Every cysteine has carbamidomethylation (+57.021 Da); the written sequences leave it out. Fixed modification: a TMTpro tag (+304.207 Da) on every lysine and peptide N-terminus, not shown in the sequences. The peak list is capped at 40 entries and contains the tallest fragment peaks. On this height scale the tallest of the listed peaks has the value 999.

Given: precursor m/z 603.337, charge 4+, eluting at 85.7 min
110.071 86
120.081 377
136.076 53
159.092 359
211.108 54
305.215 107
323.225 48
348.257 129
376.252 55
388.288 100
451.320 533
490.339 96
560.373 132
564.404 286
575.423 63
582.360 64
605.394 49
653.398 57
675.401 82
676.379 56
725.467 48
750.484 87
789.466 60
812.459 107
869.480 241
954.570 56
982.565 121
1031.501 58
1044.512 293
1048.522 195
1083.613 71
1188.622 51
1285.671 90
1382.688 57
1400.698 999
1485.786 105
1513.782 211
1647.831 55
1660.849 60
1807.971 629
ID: GALEHGITSDDIFWLK (near certain, 99%)
Modified residues: only the fixed ones; Molecular formula: C99[13C]14H174N22[15N]4O31; Calculated mass: 2409.3189 Da; Share of listed intensity explained: 63%; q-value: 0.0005; Protein match: Thioredoxin reductase 2, mitochondrial (Txnrd2, Q9Z0J5); Precursor neutral mass: 2409.319 Da
Fragment ions: 451.32: y1; 564.40: y2; 750.48: y3; 675.40: b4; 812.46: b5; 869.48: b6; 982.57: b7; 1083.61: b8; 1285.67: b10; 1400.70: b11; 1513.78: b12; 1660.85: b13; 1382.69: b11-H2O; 954.57: a7; 1485.79: a12; 110.07: imm. H; 120.08: imm. F; 159.09: imm. W; 305.22: whole tag

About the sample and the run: Sample from Rattus norvegicus. Sample details: material: hippocampus; time: aged (70 weeks old at start); tmt mix: ethanol gavage and water gavage rats; fraction: 4. Proteins were subjected to digestion with trypsin. Acquired on Q Exactive HF.